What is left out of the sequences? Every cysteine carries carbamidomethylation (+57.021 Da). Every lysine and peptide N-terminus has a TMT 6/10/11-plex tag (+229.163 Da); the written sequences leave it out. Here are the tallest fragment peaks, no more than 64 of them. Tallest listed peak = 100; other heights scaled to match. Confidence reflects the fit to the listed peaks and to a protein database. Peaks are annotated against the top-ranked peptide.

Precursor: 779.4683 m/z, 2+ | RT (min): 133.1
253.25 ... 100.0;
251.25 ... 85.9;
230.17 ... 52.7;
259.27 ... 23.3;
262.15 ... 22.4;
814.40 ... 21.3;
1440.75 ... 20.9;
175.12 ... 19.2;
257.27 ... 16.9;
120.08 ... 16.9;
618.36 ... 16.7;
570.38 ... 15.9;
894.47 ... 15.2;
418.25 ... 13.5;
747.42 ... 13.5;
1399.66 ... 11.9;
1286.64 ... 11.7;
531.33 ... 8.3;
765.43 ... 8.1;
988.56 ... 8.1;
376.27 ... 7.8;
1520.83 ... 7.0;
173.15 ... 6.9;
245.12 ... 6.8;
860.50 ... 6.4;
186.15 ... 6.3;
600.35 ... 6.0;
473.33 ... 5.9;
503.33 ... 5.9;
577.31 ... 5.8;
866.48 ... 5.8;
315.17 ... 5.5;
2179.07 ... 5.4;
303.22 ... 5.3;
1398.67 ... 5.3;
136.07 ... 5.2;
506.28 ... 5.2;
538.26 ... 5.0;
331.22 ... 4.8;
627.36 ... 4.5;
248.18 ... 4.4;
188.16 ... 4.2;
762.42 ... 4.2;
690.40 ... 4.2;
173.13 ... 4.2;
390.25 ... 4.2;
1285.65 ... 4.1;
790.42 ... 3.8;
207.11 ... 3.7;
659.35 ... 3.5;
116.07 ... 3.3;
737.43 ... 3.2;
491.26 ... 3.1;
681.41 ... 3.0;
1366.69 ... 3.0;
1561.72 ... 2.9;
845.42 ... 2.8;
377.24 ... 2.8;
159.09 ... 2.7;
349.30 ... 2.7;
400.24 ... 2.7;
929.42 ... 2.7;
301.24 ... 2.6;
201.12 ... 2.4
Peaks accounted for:
ion	m/z
y1	376.27
y2	473.33
y3	570.38
b1	377.24
b2	506.28
b3	577.31
b4	690.40
b5	747.42
b6	860.50
b7	988.56
y4-17	681.41
imm F	120.08
intact tag	230.17
Peptide call: FEALGIQPPK (confidence 90%)
Error: -7.2 ppm | Matched intensity: 21% | Bond coverage: 9 of 9 | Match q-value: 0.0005 | Protein match: 26S proteasome regulatory subunit T5 (MGAL_10B045249, A0A8B6BI87) | Organism: Mytilus galloprovincialis

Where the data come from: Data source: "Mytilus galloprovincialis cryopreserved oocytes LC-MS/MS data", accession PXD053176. The sample is from Mytilus galloprovincialis. Protein extraction, acetone precipitation, TCEP reduction, iodoacetamide alkylation, trypsin digestion, TMT10plex labelling, multiplexing and pre-fractionation into 8 fractions; LC-ESI-MS/MS on an LTQ Orbitrap Elite. Sample details: material: oocytes; multiplexed conditions: seawater control, DMSO 1.5 M, ethylene glycol 1.5 M, each cryoprotectant with flash freezing or monitored slow freezing; fraction: 7. Proteolytic enzyme: trypsin. Measured on LTQ Orbitrap Elite.